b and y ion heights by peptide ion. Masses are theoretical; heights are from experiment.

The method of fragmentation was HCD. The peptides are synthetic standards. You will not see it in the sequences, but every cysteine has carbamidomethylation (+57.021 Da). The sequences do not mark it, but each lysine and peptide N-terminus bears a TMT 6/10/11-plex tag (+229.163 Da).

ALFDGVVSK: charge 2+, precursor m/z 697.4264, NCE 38
301.207  100% (b1+)
376.276  37% (y1+)
414.291  71% (b2+)
463.308  61% (y2+)
561.360  24% (b3+)
562.376  49% (y3+)
661.445  8% (y4+)
676.387  87% (b4+)
718.466  76% (y5+)
733.408  27% (b5+)
832.477  33% (b6+)
833.493  35% (y6+)
931.545  17% (b7+)
980.561  21% (y7+)
1018.577  5% (b8+)
1093.646  14% (y8+)

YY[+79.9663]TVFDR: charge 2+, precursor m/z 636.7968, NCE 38
175.119  100% (y1+)
290.146  13% (y2+)
393.234  14% (b1+)
437.214  10% (y3+)
536.283  4% (y4+)
636.263  10% (b2+)
737.311  16% (b3+)
836.379  15% (b4+)
880.360  3% (y6+)
983.448  4% (b5+)
1098.475  14% (b6+)

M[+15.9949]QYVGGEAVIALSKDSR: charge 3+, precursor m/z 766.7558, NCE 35
175.119  11% (y1+)
262.151  37% (y2+)
377.206  2% (b1+)
411.238  2% (y5++)
503.298  4% (y7++)
505.264  2% (b2+)
559.840  6% (y8++)
609.374  4% (y9++)
644.893  6% (y10++)
668.328  6% (b3+)
709.414  2% (y11++)
734.436  7% (y4+)
737.925  2% (y12++)
766.436  100% (y13++)
815.970  4% (y14++)
821.468  7% (y5+)
897.502  6% (y15++)
934.552  7% (y6+)
961.545  6% (b14++)
1005.589  15% (y7+)
1019.058  7% (b15++)
1062.574  6% (b16++)
1081.519  9% (b8+)
1118.673  11% (y8+)
1180.587  4% (b9+)
1217.741  4% (y9+)
1531.864  6% (y13+)

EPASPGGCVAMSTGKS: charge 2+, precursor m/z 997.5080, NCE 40
359.213  100% (b1+)
456.266  18% (b2+)
463.308  10% (y2+)
520.329  20% (y3+)
527.303  27% (b3+)
614.335  29% (b4+)
621.377  18% (y4+)
690.844  4% (y12++)
708.409  29% (y5+)
768.409  2% (b6+)
825.430  3% (b7+)
839.449  18% (y6+)
910.487  23% (y7+)
985.461  7% (b8+)
1009.555  7% (y8+)
1084.529  4% (b9+)
1155.567  4% (b10+)
1169.586  3% (y9+)
1226.607  3% (y10+)
1283.629  3% (y11+)
1286.607  2% (b11+)
1380.681  10% (y12+)
1467.713  1% (y13+)
1635.803  2% (y15+)

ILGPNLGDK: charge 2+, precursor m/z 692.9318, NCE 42
343.254  100% (b1+)
376.276  83% (y1+)
456.338  43% (b2+)
491.303  11% (y2+)
513.360  24% (b3+)
548.324  30% (y3+)
661.408  16% (y4+)
724.456  13% (b5+)
775.451  5% (y5+)
837.540  3% (b6+)
872.504  16% (y6+)
929.525  24% (y7+)
1009.588  6% (b8+)
1042.609  16% (y8+)

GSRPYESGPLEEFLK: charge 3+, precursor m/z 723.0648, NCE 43
265.666  7% (b3++)
287.192  9% (b1+)
374.224  7% (b2+)
376.276  100% (y1+)
395.724  4% (b5++)
460.245  19% (b6++)
489.360  55% (y2+)
503.761  7% (b7++)
530.325  12% (b3+)
532.272  29% (b8++)
580.799  42% (b9++)
636.428  42% (y3+)
637.341  21% (b10++)
701.862  58% (b11++)
765.471  26% (y4+)
766.383  36% (b12++)
839.917  7% (b13++)
894.513  19% (y5+)
919.484  9% (b6+)
1006.516  13% (b7+)
1063.537  15% (b8+)
1161.672  4% (y8+)
1273.674  5% (b10+)
1402.716  8% (b11+)
1531.759  6% (b12+)

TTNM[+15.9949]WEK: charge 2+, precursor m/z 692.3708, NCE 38
331.218  67% (b1+)
376.276  100% (y1+)
432.266  33% (b2+)
505.318  52% (y2+)
546.308  48% (b3+)
691.398  46% (y3+)
693.344  9% (b4+)
879.423  4% (b5+)
1008.466  7% (b6+)
1053.524  6% (y6+)

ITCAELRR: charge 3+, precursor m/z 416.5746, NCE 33
166.114  4% (y2++)
175.119  100% (y1+)
287.177  4% (y4++)
322.696  10% (y5++)
331.220  6% (y2+)
343.254  42% (b1+)
402.710  8% (y6++)
444.302  68% (b2+)
453.235  44% (y7++)
537.302  42% (b7++)
573.347  6% (y4+)
604.333  42% (b3+)
644.384  4% (y5+)
675.370  28% (b4+)
804.412  48% (y6+)
905.462  4% (y7+)
917.496  4% (b6+)